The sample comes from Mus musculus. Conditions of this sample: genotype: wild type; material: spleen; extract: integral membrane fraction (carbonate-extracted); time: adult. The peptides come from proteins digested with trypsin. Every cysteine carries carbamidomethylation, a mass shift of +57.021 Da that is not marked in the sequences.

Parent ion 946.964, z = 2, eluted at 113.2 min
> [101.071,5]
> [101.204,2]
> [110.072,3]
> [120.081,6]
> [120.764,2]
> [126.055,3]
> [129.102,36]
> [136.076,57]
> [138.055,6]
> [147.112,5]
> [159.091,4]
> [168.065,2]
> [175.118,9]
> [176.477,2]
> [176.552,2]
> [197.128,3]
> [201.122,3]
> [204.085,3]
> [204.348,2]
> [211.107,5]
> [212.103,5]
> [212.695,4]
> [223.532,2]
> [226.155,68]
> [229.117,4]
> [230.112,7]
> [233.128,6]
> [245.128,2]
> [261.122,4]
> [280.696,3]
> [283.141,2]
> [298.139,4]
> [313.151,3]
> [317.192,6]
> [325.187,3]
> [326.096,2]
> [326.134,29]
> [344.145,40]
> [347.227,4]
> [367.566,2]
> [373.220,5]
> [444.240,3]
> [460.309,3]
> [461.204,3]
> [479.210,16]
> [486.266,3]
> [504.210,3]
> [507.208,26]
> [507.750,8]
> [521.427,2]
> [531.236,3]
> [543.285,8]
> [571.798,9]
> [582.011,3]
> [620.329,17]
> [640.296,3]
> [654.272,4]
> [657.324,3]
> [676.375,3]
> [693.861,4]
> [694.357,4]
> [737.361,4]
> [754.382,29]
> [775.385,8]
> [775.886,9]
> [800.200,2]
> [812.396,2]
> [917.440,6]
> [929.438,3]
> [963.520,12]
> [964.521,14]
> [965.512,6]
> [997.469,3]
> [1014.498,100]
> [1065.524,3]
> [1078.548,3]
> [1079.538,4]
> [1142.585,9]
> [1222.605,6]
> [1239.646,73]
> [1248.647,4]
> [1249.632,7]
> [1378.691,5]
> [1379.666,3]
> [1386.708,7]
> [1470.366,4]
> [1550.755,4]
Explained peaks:
  175.118 y1
  317.192 y3
  543.285 y5
  657.324 y6
  754.382 y7
  917.440 y8
  1014.498 y9
  507.750 y9²⁺
  1142.585 y10
  571.798 y10²⁺
  1239.646 y11
  620.329 y11²⁺
  1386.708 y12
  693.861 y12²⁺
  775.385 y13²⁺
  229.117 b2
  344.145 b3
  507.208 b4
  654.272 b5
  640.296 y6-NH3
  737.361 y7-NH3
  997.469 y9-NH3
  1222.605 y11-NH3
  211.107 b2-H2O
  326.134 b3-H2O
  201.122 a2
  479.210 a4
  212.103 int(PN)
  226.155 int(PK)
  233.128 int(PY-CO)
  245.128 int(FP)
  261.122 int(PY)
  298.139 int(PEA)
  373.220 int(FPK)
  486.266 int(PKPY)
  120.081 imm F
  136.076 imm Y
  694.357 y12²⁺ M+1
  775.886 y13²⁺ M+1
Proposed peptide: [+27.9949]-LSDYFPKPYPNPEAAR 0.85
Modified residues: formylation on the N-terminus; Chemical formula: C88H125N21O26; Theoretical neutral mass: 1891.9105 Da; Matched intensity: 74%; Bond coverage: 12 of 15; Protein match: Cytochrome c1, heme protein, mitochondrial (Cyc1, Q9D0M3); Residues: 171-186; Observed mass: 1891.913 Da; Stretches of unproven order: L1-S2, P12-E13